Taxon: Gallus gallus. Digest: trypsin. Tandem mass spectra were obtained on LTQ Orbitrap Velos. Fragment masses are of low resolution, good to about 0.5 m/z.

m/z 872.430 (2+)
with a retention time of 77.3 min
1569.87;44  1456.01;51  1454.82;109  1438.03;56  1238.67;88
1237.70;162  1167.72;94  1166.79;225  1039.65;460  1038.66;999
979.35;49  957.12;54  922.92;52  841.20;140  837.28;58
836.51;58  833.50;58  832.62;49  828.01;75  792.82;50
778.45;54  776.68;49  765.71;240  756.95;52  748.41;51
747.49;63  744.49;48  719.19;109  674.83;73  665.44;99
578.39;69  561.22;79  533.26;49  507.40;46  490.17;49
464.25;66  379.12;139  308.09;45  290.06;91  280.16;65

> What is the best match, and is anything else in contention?
C(cam)FAQAKPYIFLDDR (secure)

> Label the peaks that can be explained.
| m/z | ion |
|---|---|
| 1038.66 | y8+ |
| 1039.65 | y8+ M+1 |
| 1166.79 | y9+ |
| 1237.70 | y10+ |
| 379.12 | b3+ |
| 719.19 | y12++ |
| 1454.82 | b12+ |
| 665.44 | y5+ |
| 1167.72 | y9+ M+1 |
| 290.06 | y2+ or b2-H2O+ |
| 1238.67 | y10+ M+1 |
| 561.22 | b5-NH3+ |
| 578.39 | b5+ |
| 280.16 | a2+ |
| 778.45 | y6+ |
| 1456.01 | b12+ M+1 |
| 792.82 | y13++ |
| 490.17 | b4-NH3+ |
| 507.40 | b4+ |
| 308.09 | b2+ |
| 1569.87 | b13+ |

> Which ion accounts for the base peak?
What appears at m/z 1038.66 is y8+, namely the last 8 residues (PYIFLDDR), charge 1+.

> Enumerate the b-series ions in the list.
b2, b3, b4, b5, b12 and b13.